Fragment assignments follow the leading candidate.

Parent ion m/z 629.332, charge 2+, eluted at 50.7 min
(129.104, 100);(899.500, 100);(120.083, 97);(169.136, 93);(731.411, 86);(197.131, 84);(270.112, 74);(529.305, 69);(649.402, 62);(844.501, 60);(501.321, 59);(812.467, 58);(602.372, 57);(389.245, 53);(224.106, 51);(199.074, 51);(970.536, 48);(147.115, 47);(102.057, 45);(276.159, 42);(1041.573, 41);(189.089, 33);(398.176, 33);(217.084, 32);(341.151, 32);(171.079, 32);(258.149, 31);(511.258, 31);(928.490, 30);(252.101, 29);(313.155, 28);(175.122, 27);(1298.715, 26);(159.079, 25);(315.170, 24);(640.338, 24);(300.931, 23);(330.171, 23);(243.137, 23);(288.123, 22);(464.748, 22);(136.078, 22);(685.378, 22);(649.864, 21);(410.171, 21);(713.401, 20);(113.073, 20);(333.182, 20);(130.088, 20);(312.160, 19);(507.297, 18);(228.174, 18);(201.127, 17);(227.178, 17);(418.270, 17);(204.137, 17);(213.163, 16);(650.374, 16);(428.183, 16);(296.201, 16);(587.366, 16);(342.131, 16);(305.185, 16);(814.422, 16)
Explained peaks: 102.057 = a1 | 120.083 = imm(F) | 129.104 = y1-H2O | 130.088 = y1-NH3 | 136.078 = imm(Y) | 147.115 = y1 | 189.089 = a2 | 199.074 = b2-H2O | 217.084 = b2 | 258.149 = y2-H2O | 270.112 = b3-H2O | 276.159 = y2 | 288.123 = b3 | 341.151 = b4-H2O | 389.245 = y3 | 398.176 = internal-SYF | 428.183 = b5-H2O | 511.258 = internal-SYFL | 649.402 = y5 | 812.467 = y6 | 899.500 = y7 | 970.536 = y8 | 1041.573 = y9
Best hit: ESAASYFLIEK
Match confidence: 99%
Modified residues: none; Molecular formula: C58H88N12O19; Calculated mass: 1256.6289 Da; Intensity explained: 47%; Cleavages seen: 8 of 10; Protein match: Putative hemin transport system permease protein HrtB (CKN69_07860, A0A7Z8CY72); Location: 49-59; Protein's organism: Carnobacterium divergens; Order not fixed by the main ion series: E1-S2, F7-L8

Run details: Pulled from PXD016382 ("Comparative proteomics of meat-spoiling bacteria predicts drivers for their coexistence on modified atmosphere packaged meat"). Sample details: material: bacterial cells; medium: meat simulation medium; time: exponential growth phase. The protease used was trypsin. For these measurements the instrument was Q Exactive HF-X and fragmentation was done by HCD.